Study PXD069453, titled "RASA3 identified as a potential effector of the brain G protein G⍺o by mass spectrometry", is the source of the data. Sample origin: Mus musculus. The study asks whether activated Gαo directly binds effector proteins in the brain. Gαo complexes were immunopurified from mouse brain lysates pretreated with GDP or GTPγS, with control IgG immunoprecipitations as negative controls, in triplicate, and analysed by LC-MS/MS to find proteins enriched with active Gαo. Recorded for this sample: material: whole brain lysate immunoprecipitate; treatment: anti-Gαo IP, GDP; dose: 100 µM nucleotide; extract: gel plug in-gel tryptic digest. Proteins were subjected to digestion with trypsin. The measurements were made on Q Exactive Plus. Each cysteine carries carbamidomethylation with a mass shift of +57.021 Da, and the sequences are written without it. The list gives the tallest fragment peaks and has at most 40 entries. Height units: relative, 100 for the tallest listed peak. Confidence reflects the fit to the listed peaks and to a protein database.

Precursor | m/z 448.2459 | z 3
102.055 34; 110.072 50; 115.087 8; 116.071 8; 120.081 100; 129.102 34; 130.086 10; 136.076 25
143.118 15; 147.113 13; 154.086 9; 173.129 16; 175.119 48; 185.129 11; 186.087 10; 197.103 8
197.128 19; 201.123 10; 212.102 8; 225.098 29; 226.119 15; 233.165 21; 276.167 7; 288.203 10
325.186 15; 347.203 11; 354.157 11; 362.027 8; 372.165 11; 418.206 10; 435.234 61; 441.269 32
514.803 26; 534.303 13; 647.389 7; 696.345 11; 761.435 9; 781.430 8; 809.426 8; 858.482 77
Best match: LFSHPNIVPYR
Match confidence: 0.99
Modified residues: none
Molecular formula: C64H95N17O15
Theoretical neutral mass: 1341.7194 Da
Precursor mass error: -2.6 ppm
Intensity explained: 66%
Bonds covered: 6 of 10
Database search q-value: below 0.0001
From protein: STE20-related kinase adapter protein alpha (Strada, Q3UUJ4)
Location: 124-134
Precursor neutral mass: 1341.716 Da
Matched peaks:
* 175.119 = y1
* 435.234 = y3
* 534.303 = y4
* 647.389 = y5
* 761.435 = y6
* 858.482 = y7
* 696.345 = b6
* 809.426 = b7
* 418.206 = y3-NH3
* 233.165 = a2
* 781.430 = a7
* 197.103 = internal SH-CO
* 197.128 = internal VP
* 212.102 = internal PN
* 225.098 = internal SH
* 325.186 = internal PNI
* 354.157 = internal FSH-H2O
* 372.165 = internal FSH
* 110.072 = imm. H
* 120.081 = imm. F
* 136.076 = imm. Y